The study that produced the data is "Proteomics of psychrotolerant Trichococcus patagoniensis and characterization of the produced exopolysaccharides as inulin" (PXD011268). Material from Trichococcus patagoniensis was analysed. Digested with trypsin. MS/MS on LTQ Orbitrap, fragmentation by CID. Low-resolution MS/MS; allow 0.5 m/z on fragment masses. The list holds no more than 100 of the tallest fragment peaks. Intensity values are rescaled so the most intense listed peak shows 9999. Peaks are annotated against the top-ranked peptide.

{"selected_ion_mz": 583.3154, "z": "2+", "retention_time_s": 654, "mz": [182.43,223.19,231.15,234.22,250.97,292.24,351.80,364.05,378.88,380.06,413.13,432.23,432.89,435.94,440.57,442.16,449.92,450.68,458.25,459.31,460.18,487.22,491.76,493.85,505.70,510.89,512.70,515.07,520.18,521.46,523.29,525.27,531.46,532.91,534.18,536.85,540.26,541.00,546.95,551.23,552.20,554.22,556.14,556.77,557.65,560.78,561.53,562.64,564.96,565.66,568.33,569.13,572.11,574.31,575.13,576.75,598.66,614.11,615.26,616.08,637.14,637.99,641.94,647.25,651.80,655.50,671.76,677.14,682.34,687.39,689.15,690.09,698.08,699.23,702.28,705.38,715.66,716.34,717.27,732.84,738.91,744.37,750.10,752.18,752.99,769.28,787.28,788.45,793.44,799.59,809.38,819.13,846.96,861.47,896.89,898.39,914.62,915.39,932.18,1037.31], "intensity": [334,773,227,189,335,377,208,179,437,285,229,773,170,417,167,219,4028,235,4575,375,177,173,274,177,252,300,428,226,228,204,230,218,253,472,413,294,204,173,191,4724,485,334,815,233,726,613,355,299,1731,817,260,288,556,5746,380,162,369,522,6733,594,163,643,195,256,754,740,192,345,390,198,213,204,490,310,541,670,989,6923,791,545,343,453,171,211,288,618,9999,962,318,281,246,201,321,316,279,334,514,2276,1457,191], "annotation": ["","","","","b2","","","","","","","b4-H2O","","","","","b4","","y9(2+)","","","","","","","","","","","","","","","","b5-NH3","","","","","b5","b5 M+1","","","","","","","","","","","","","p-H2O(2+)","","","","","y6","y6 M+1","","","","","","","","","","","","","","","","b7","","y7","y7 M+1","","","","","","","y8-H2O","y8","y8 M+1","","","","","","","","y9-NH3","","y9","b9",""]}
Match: SYKATPGNISK
Conf.: confident
Calculated mass: 1164.6139 Da; Matched intensity: 64%; Bonds covered: 6 of 10; Source protein: Uncharacterized membrane protein YgaE (UPF0421/DUF939 family) (C8U37_102175, A0A2T5IQH2); Residues: 345-355; Neutral mass: 1164.616 Da